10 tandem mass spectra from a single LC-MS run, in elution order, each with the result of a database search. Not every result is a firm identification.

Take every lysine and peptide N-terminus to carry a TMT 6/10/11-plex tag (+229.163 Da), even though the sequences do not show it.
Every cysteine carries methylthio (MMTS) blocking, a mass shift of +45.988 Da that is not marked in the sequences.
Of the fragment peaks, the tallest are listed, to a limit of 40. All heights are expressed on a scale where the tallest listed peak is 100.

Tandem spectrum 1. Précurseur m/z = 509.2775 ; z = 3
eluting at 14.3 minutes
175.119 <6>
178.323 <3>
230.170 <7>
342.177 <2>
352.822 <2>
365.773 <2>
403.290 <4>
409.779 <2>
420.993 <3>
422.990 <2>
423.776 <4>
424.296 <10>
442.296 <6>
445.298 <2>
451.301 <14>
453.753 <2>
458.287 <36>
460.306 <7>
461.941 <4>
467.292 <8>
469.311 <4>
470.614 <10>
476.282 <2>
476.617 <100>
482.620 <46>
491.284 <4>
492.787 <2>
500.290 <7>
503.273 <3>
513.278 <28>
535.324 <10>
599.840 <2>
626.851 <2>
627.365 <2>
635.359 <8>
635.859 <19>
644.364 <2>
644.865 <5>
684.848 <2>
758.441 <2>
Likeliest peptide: GTTKS(ph)PGPSR (confidence 90%)
Explained intensity: 51%
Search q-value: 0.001
Organism: Mus musculus
Order taken from the database: G1-K4, P6-S9
Marked peaks:
175.119 → y1
513.278 → y5
423.776 → b4++
342.177 → y3-NH3
458.287 → b5-H3PO4++
535.324 → b7-H3PO4++
627.365 → b9-H3PO4++
476.617 → prec-H3PO4+++
503.273 → prec-H2O+++
230.170 → whole tag

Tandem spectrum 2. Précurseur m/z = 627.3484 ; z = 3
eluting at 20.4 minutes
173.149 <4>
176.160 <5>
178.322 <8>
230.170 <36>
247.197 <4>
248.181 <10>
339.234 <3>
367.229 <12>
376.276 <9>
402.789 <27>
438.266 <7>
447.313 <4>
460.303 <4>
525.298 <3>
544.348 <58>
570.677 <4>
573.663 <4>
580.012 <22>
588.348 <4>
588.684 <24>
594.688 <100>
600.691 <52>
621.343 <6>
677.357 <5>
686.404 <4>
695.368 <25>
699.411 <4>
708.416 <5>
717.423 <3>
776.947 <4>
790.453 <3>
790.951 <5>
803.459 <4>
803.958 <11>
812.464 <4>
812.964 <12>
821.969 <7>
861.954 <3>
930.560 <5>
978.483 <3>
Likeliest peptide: HASTS(ph)PADKAK (confidence 85%); alternatively HAST(ph)SPADKAK (confidence 10%)
Explained intensity: 58%
Organism: Mus musculus
Order taken from the database: T4-S5, P6-A7
Marked peaks for the first candidate:
376.276 → y1
447.313 → y2
402.789 → y3++
460.303 → y4++
544.348 → y6++
367.229 → b1
438.266 → b2
525.298 → b3
708.416 → y10-H3PO4++
695.368 → b5-H3PO4
978.483 → b8-H3PO4
339.234 → a1
594.688 → prec-H3PO4+++
621.343 → prec-H2O+++
230.170 → whole tag

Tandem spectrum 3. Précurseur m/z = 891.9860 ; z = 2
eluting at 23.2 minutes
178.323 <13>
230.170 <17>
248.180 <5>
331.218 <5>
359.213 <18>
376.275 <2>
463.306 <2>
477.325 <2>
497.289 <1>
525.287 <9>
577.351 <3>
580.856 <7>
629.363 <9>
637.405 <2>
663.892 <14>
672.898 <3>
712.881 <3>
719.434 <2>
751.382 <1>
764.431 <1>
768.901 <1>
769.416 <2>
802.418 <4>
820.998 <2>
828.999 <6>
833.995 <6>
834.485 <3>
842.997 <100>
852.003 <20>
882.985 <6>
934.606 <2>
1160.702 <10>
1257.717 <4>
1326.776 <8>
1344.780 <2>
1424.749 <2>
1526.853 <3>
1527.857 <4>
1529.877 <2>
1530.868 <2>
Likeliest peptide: EPS(ph)PEKNSK (confidence 99%)
Explained intensity: 68%
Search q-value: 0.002
Organism: Mus musculus
Order taken from the database: P2-S3, P4-E5
Marked peaks:
376.275 → y1
463.306 → y2
577.351 → y3
934.606 → y4
1160.702 → y6
580.856 → y6++
1424.749 → y8
712.881 → y8++
359.213 → b1
1326.776 → y8-H3PO4
663.892 → y8-H3PO4++
525.287 → b3-H3PO4
751.382 → b5-H3PO4
331.218 → a1
842.997 → prec-H3PO4++
882.985 → prec-H2O++
230.170 → whole tag

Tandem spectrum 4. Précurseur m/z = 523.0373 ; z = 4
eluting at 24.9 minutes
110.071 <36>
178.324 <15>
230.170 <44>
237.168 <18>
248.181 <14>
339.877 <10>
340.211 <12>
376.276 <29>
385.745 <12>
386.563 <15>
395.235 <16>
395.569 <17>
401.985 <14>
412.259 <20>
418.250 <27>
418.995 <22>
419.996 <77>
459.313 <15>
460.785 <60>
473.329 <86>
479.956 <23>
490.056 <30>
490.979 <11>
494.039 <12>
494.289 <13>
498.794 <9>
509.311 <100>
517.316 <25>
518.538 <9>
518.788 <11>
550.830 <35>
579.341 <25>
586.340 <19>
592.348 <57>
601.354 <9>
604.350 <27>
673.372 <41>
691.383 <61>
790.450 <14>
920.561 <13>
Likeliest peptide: TSVSSVTT(ph)PPPHGKR (confidence 98%)
Explained intensity: 52%
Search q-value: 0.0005
Order taken from the database: T1-S2, T7-T8, P11-R15
Marked peaks:
412.259 → y5++
920.561 → y6
460.785 → y6++
509.311 → y7++
339.877 → y7+++
418.250 → b2
517.316 → b3
604.350 → b4
691.383 → b5
790.450 → b6
550.830 → y8-H3PO4++
601.354 → y9-H3PO4++
586.340 → b4-H2O
673.372 → b5-H2O
518.538 → prec-H2O++++
110.071 → imm(H)
230.170 → whole tag
340.211 → y7+++ isotope
518.788 → prec-H2O++++ isotope

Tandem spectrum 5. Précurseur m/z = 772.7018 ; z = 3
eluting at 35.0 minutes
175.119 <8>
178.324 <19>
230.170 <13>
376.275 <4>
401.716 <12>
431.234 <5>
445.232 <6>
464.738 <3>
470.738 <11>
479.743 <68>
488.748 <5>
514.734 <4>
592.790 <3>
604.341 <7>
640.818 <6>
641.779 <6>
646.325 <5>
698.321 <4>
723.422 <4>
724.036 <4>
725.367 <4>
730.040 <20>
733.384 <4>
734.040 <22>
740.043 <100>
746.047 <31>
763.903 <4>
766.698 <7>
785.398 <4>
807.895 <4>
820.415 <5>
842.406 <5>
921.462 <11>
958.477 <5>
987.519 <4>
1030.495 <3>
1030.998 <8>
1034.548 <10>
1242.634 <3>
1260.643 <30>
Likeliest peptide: EESARSS(ph)PELTSESLTQR (confidence 98%)
Explained intensity: 66%
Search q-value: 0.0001
Organism: Mus musculus
Order taken from the database: E1-A4, P8-E9, S14-Q17
Marked peaks:
175.119 → y1
604.341 → y5
733.384 → y6
820.415 → y7
921.462 → y8
1034.548 → y9
1260.643 → y11
646.325 → b4
401.716 → b5++
445.232 → b6++
641.779 → b9++
698.321 → b10++
1242.634 → y11-H2O
785.398 → b5-NH3
958.477 → b7-H3PO4
479.743 → b7-H3PO4++
592.790 → b9-H3PO4++
807.895 → b13-H3PO4++
740.043 → prec-H3PO4+++
766.698 → prec-H2O+++
230.170 → whole tag

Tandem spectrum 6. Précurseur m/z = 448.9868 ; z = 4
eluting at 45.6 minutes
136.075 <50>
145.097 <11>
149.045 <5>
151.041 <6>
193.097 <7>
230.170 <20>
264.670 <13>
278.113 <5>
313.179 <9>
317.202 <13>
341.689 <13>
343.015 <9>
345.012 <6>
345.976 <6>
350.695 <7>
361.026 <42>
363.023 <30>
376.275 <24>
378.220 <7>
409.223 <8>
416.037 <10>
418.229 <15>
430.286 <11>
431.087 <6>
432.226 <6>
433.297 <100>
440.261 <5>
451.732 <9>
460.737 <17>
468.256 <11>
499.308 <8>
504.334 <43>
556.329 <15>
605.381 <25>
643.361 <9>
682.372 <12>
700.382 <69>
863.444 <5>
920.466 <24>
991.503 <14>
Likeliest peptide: SLS(ph)GSGYGAVTAGK (confidence 75%); alternatively SLSGS(ph)GYGAVTAGK (confidence 20%)
Organism: Mus musculus
Marked peaks for the first candidate:
376.275 → y1
433.297 → y2
504.334 → y3
605.381 → y4
317.202 → b1
430.286 → b2
499.308 → b3-H3PO4
556.329 → b4-H3PO4
643.361 → b5-H3PO4
700.382 → b6-H3PO4
863.444 → b7-H3PO4
920.466 → b8-H3PO4
991.503 → b9-H3PO4
278.113 → int GYG
136.075 → imm(Y)
230.170 → whole tag

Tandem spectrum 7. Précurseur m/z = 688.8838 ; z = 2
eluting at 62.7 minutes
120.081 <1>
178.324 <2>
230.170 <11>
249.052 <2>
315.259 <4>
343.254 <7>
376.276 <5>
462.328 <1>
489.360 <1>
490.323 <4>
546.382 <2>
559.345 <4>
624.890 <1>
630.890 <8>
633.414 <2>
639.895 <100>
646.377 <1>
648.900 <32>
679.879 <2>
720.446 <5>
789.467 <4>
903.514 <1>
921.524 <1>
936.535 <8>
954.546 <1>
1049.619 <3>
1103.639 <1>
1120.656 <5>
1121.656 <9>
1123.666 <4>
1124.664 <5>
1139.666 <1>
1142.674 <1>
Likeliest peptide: LFS(ph)SSGLK (confidence 99%)
Explained intensity: 68%
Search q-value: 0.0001
Organism: Mus musculus
Order taken from the database: none
Marked peaks:
376.276 → y1
489.360 → y2
546.382 → y3
633.414 → y4
720.446 → y5
343.254 → b1
490.323 → b2
789.467 → y6-H3PO4
936.535 → y7-H3PO4
559.345 → b3-H3PO4
646.377 → b4-H3PO4
903.514 → b7-H3PO4
315.259 → a1
462.328 → a2
639.895 → prec-H3PO4++
679.879 → prec-H2O++
120.081 → imm(F)
230.170 → whole tag

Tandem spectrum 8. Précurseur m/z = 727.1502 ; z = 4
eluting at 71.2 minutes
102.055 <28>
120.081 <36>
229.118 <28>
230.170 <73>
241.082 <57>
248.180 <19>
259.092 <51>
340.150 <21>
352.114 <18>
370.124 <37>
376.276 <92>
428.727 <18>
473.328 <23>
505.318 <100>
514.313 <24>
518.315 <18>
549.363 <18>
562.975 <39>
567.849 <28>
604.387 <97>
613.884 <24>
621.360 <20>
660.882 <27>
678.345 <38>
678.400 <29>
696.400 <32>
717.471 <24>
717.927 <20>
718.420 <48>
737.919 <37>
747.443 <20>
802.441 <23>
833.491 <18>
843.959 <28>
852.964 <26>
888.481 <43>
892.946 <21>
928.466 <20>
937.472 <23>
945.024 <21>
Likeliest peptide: GVYEKVGEAT(ph)ETALTTLVEK (confidence 95%)
Explained intensity: 56%
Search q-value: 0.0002
Organism: Mus musculus
Order taken from the database: G1-K5, G7-E8, T10-A13, L14-T16
Marked peaks:
376.276 → y1
505.318 → y2
604.387 → y3
717.471 → y4
518.315 → b5++
567.849 → b6++
660.882 → b8++
696.400 → b9++
937.472 → b13++
737.919 → b10-H3PO4++
802.441 → b11-H3PO4++
852.964 → b12-H3PO4++
892.946 → b12-H2O++
888.481 → b13-H3PO4++
928.466 → b13-H2O++
945.024 → b14-H3PO4++
229.118 → int VE
102.055 → imm(E)
230.170 → whole tag

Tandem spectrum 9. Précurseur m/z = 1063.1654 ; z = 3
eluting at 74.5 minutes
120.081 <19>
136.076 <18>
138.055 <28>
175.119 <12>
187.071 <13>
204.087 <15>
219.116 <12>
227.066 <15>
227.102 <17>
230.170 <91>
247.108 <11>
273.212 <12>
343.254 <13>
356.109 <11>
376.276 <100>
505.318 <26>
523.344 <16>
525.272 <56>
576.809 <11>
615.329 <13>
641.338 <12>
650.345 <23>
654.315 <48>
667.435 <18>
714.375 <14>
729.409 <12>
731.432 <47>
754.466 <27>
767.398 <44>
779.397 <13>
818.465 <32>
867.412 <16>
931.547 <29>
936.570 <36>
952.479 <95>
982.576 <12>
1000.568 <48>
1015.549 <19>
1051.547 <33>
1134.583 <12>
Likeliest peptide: LM(ox)LQSIS(ph)PSDAGEYTAM(ox)VGQLECK (confidence 85%)
Explained intensity: 66%
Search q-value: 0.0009
Organism: Mus musculus
Order taken from the database: M2-Q4, S7-M17, G19-Q20
Marked peaks:
376.276 → y1
525.272 → y2
654.315 → y3
767.398 → y4
952.479 → y6
1051.547 → y7
343.254 → b1
731.432 → b4
818.465 → b5
931.547 → b6
1134.583 → y8-CH4SO
667.435 → b4-CH4SO
754.466 → b5-CH4SO
1000.568 → b7-H3PO4
187.071 → int DA
136.076 → imm(Y)
230.170 → whole tag

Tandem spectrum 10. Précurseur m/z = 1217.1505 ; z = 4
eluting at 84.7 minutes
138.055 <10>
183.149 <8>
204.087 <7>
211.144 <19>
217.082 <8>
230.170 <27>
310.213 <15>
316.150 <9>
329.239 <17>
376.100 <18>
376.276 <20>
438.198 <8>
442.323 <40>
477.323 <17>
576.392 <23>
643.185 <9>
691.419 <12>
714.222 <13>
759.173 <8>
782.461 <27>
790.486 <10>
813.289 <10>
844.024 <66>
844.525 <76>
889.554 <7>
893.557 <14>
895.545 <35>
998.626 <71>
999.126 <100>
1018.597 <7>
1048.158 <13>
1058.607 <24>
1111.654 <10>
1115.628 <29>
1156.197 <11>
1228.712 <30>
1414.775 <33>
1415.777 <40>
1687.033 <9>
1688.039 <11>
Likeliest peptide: VLPENIYGIGEPCETS(ph)DAVLVSEVPLVPTKLEVVDVTK (confidence 60%); alternatively VLPENIYGIGEPCET(ph)SDAVLVSEVPLVPTKLEVVDVTK (confidence 30%); alternatively VLPENIYGIGEPCETSDAVLVS(ph)EVPLVPTKLEVVDVTK (confidence 5%)
Organism: Mus musculus
Marked peaks for the first candidate:
376.276 → y1
477.323 → y2
576.392 → y3
691.419 → y4
790.486 → y5
889.554 → y6
1018.597 → y7
1687.033 → y11
844.024 → y11++
893.557 → y12++
998.626 → y14++
1048.158 → y15++
1156.197 → y17++
329.239 → b1
442.323 → b2
782.461 → b5
895.545 → b6
1058.607 → b7
1115.628 → b8
1228.712 → b9
1414.775 → b11
183.149 → int LP-CO
211.144 → int LP
217.082 → int SE
310.213 → int VPL
316.150 → int VSE
376.100 → int EPC
759.173 → int PCETS(ph)D
230.170 → whole tag
844.525 → y11++ isotope
999.126 → y14++ isotope
1415.777 → b11 isotope
1688.039 → y11 isotope

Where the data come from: Biological source: Mus musculus. Tissue proteins extracted, trypsin digested, TMT 10-plex labeled and pooled; acetyl-lysine immunoaffinity enrichment, then TiO2 phosphopeptide enrichment of flow-through; 2D nanoLC-MS/MS on Dionex UltiMate 3000 with Orbitrap Fusion Lumos, MS2 quantification. Experimental condition: strain: C57BL/6J; material: quadriceps muscle; extract: TiO2 phosphopeptide enrichment (acetyl-lysine flow-through); sex: male; mixed groups: young, aged, aged + Corylin, pooled reference. Proteolytic enzyme: trypsin. The experiment used Orbitrap Fusion Lumos as its mass spectrometer.